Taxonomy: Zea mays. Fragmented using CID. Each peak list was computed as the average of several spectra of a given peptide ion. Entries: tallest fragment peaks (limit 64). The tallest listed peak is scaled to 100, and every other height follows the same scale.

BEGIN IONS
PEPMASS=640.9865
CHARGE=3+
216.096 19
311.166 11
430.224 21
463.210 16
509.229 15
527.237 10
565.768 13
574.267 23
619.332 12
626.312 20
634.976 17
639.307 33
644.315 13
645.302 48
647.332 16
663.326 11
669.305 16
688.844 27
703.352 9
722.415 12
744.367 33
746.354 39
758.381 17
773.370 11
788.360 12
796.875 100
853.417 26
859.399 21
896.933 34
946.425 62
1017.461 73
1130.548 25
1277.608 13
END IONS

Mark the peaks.
216.096: b3, 311.166: b4-H2O, 430.224: b5, 463.210: internal TDVF, 509.229: y9^2, 527.237: b6-H2O, 565.768: y10^2, 574.267: y4, 626.312: b7-H2O, 634.976: p-H2O^3, 639.307: y11^2, 644.315: b7, 645.302: y5, 688.844: y12^2, 744.367: y6, 746.354: y13^2, 773.370: b8-H2O, 788.360: y14-NH3^2, 796.875: y14^2, 853.417: y15^2, 859.399: y7, 896.933: y16^2, 946.425: y8, 1017.461: y9, 1130.548: y10, 1277.608: y11

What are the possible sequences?
GASITDVFLASDVAFHDR (0.99)